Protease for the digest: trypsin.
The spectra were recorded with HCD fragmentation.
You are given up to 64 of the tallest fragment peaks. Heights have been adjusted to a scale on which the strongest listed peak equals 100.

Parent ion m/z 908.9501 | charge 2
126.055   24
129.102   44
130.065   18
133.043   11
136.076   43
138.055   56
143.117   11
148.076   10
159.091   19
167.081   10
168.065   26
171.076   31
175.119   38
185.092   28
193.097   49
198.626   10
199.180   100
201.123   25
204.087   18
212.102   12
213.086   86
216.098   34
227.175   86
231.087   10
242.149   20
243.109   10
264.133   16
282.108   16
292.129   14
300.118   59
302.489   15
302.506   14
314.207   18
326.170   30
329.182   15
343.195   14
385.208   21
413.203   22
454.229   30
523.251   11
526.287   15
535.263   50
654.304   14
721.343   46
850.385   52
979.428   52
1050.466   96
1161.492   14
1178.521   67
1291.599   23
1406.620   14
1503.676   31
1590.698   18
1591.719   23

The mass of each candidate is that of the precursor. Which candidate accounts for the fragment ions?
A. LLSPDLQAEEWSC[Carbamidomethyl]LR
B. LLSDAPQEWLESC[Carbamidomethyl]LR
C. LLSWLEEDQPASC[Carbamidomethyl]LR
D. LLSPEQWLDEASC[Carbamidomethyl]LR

Chosen: A (LLSPDLQAEEWSC[Carbamidomethyl]LR).

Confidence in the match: secure
Ion assignments: imm. C(cam) 133.043, imm. W 159.091, SP-18 internal 167.081, y1 175.119, SP internal 185.092, a2 199.180, LS internal 201.123, PD internal 213.086, b2 227.175, LQ internal 242.149, SPD-18 internal 282.108, SPD internal 300.118, b3 314.207, PDL internal 326.170, LSPD internal 413.203, PDLQ internal 454.229, b5 526.287, y4 535.263, PDLQAE internal 654.304, y5 721.343, y6 850.385, y7 979.428, y8 1050.466, y9-17 1161.492, y9 1178.521, y10 1291.599, y11 1406.620, y12 1503.676, y13 1590.698